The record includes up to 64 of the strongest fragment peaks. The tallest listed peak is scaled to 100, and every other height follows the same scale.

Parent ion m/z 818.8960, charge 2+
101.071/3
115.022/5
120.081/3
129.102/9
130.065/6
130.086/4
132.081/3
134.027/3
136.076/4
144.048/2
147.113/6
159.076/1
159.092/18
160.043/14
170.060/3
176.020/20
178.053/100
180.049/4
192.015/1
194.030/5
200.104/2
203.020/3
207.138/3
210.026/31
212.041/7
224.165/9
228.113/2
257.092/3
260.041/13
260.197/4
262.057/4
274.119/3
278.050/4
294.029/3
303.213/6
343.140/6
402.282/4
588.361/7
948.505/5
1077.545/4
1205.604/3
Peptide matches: {"WSSAQESC[Carbamidomethyl]IWVRK": "99%"}
PTMs: carbamidomethylation on C8
Chemical formula: C72H109N21O21S
Precursor mass error: -3.2 ppm
Share of listed intensity explained: 23%
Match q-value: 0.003
From protein: VWFA domain-containing protein (BOX15_Mlig022224g1, A0A267GJ37)
Position in protein: 2049-2061
Species: Macrostomum lignano
Neutral mass: 1635.777 Da
Order not fixed by the main ion series: W1-S2, S3-A4, S7-I9
Peak labels: 101.071 = Q immonium, 129.102 = y1-H2O, 130.086 = y1-NH3, 147.113 = y1, 159.092 = W immonium, 274.119 = b2, 303.213 = y2, 343.140 = b3-H2O, 402.282 = y3, 588.361 = y4, 948.505 = y7, 1077.545 = y8, 1205.604 = y9

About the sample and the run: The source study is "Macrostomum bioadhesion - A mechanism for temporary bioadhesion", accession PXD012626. The sample analysed here came from Macrostomum lignano. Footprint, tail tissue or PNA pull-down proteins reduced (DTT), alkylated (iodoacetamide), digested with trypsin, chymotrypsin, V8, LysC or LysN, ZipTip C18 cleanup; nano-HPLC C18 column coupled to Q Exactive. Sample conditions: strain: DV1; material: adhesive footprints. The protease used was trypsin. Spectra were acquired by HCD fragmentation; the instrument was Q Exactive.